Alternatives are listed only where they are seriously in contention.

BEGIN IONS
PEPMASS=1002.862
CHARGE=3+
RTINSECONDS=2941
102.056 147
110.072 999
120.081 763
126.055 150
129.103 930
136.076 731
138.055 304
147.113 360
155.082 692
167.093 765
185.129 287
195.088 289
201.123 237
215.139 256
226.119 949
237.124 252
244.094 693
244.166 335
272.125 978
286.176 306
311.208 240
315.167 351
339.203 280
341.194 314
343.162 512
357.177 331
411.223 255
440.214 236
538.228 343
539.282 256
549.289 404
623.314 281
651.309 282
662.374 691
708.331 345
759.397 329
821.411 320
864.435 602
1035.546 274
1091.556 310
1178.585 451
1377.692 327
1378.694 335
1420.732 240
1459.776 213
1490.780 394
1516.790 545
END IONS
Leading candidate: VGDALTLAVGHLDDLPGALSNLSDLHAH[+57.0215]K
Match probability: 0.35
Next best: none of these (0.65)
Fragment matches:
110.072 immonium H
129.103 a2
147.113 y1
155.082 internal-PG
167.093 internal-GH-28
185.129 internal-AL
195.088 internal-GH
201.123 internal-LS
215.139 internal-LT
226.119 internal-PGA
244.094 internal-GDA
272.125 b3
286.176 internal-ALT
315.167 a4
339.203 internal-LPGA
341.194 y2
343.162 b4
357.177 internal-GDAL
539.282 b6-18
549.289 y4
662.374 y5
759.397 y6-18
864.435 y7
1091.556 y9
1178.585 y10
1377.692 b14
1378.694 b14 M+1
1490.780 b15
1516.790 y14

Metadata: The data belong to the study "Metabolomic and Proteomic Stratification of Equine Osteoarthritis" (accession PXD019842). Sample: Equus caballus. Digested with trypsin. Instrument | Q Exactive.